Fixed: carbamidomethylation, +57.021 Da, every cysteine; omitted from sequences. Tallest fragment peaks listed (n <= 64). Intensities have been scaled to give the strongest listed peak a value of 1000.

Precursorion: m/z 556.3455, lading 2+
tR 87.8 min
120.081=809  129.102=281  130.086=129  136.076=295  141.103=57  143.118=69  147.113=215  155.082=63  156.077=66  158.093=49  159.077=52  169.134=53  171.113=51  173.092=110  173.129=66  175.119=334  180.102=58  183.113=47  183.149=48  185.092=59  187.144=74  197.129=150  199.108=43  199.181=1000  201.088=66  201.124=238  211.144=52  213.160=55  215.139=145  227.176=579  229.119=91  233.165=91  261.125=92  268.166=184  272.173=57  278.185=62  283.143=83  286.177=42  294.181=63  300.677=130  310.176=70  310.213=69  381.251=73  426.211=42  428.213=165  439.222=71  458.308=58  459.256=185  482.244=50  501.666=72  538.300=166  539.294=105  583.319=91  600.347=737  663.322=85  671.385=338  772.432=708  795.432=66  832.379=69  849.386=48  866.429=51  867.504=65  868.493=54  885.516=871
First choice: LILTAPLSQR 99%
Modified residues: none; Calculated monoisotopic mass: 1110.6761 Da; Precursor mass error: +0.3 ppm; Taxon: Homo sapiens; Precursor neutral mass: 1110.676 Da; Cleavage: one end was not made by the enzyme; Order not fixed by the main ion series: P6-Q9
Assignments:
ion	m/z
y1	175.119
y5	600.347
y5²⁺	300.677
y6	671.385
y7	772.432
y8	885.516
b2	227.176
y1-NH3	158.093
y5-NH3	583.319
y8-H2O	867.504
y8-NH3	868.493
a2	199.181
int. TA-H2O	155.082
int. TA	173.092
int. LS-CO	173.129
int. LS-H2O	183.113
int. PL-CO	183.149
int. LT-CO	187.144
int. LT-H2O	197.129
int. LS	201.124
int. PL	211.144
int. LT	215.139
int. LTA-H2O	268.166
int. LTA	286.177

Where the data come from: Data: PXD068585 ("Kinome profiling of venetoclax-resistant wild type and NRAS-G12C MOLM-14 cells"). The sample material stems from Homo sapiens. Sample details: strain: MOLM-14; material: cells; genotype: NRAS G12C; extract: multiplexed kinase inhibitor bead enrichment. The digesting enzyme was trypsin. Instrument = Q Exactive HF; fragmentation = HCD.